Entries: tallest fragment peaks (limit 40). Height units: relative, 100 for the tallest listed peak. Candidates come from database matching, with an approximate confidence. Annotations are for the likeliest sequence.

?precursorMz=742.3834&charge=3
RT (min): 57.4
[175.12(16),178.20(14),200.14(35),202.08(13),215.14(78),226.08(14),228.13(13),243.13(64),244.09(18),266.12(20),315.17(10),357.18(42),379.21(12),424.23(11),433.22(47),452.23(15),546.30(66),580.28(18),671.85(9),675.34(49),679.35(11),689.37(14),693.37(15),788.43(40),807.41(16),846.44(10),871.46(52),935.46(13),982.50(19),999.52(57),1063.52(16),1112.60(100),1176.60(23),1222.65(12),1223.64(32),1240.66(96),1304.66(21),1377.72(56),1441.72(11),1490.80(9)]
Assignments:
y1 +R 175.12
y4 +GSN 433.22
y5 +L 546.30
y6 +E 675.34
y7 +L 788.43
y8 +M[Oxidation] 935.46
y9 +Q 1063.52
y10 +L 1176.60
y11 +Q 1304.66
y12 +H 1441.72
b2 +IE 243.13
b3 +N 357.18
y8-CH4SO 871.46
y9-CH4SO 999.52
y10-CH4SO 1112.60
y11-CH4SO 1240.66
y12-CH4SO 1377.72
y13-CH4SO 1490.80
a2 215.14
int. NI-CO 200.14
int. SN 202.08
int. EN-H2O 226.08
int. NI 228.13
int. EN 244.09
int. HQ 266.12
int. NIS 315.17
int. LHQ 379.21
int. SNLH 452.23
Candidate: IENISNLHQLQM[Oxidation]LELGSNR [0.99]
Mods: oxidation on M12; Calculated monoisotopic mass: 2224.1270 Da; Error: +0.6 ppm; Bonds covered: 12 of 18; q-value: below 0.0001; Protein match: Protein phosphatase 1 regulatory subunit 7 (Ppp1r7, Q3UM45); Species: Mus musculus

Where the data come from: In terms of species, the sample is from Mus musculus. The sample: run type: fraction series; material: liver; genotype: Hlcs floxed; time: 24 h fasted; tmt mix: eGFP-injected control and iCre-injected Hlcs liver knockout; fraction: 17. Protease for the digest: trypsin. Note that the data were acquired on Orbitrap Fusion Lumos with HCD fragmentation.